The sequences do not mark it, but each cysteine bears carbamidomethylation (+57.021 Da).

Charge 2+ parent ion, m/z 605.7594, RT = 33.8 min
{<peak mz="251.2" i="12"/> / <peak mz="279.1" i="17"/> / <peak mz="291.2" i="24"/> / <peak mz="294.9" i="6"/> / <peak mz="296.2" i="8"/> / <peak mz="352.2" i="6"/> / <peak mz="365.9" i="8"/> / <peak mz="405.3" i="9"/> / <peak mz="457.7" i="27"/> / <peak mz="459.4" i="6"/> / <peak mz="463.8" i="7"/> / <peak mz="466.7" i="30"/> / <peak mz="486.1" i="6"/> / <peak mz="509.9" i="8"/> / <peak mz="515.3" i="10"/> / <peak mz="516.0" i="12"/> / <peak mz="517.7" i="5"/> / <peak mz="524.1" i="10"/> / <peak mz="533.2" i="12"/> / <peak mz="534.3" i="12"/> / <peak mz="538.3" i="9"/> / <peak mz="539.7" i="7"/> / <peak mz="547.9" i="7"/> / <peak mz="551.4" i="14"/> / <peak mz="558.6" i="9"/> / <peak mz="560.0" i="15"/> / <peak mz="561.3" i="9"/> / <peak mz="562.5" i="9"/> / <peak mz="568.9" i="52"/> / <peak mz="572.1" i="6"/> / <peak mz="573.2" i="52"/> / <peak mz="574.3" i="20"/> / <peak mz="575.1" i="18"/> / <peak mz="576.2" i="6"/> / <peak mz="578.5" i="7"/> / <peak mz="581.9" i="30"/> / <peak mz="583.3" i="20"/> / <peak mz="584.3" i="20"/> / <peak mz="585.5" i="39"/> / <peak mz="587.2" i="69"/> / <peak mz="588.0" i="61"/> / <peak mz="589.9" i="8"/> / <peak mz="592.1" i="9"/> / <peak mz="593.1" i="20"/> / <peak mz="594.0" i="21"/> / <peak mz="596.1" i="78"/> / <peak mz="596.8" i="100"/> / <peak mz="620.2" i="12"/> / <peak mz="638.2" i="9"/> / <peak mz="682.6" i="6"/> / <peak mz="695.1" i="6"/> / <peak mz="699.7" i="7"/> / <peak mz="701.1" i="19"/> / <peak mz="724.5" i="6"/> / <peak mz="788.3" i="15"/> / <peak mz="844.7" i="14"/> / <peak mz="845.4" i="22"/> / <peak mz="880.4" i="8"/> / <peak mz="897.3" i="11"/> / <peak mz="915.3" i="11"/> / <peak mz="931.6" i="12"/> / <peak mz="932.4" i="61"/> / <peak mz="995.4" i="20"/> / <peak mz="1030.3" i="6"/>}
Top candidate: DYSGSQGGYDR(+6)
Probability: 99%
Elemental formula: C43[13C]6H69N15O21
Theoretical neutral mass: 1209.4994 Da
Intensity explained: 33%
Backbone bonds with an ion: 8 of 10
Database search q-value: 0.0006
Source protein: RNA-binding protein 3 (Rbm3, O89086)
Organism: Mus musculus
Precursor neutral mass: 1209.504 Da
Peak annotations:
mz,ion
296.2,y2
459.4,y3
573.2,y5
788.3,y7
845.4,y8
932.4,y9
466.7,y9(2+)
279.1,b2
638.2,b6
695.1,b7
915.3,b9
1030.3,b10
620.2,b6-H2O
897.3,b9-H2O
251.2,a2
596.8,precursor-H2O(2+)
574.3,y5 13C

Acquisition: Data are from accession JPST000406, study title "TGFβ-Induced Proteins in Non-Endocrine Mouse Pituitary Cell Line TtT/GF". The sample originates from Mus musculus. The proteins were cleaved with trypsin. Measurements were performed with LTQ Orbitrap as the instrument. Low-resolution MS/MS; allow 0.5 m/z on fragment masses.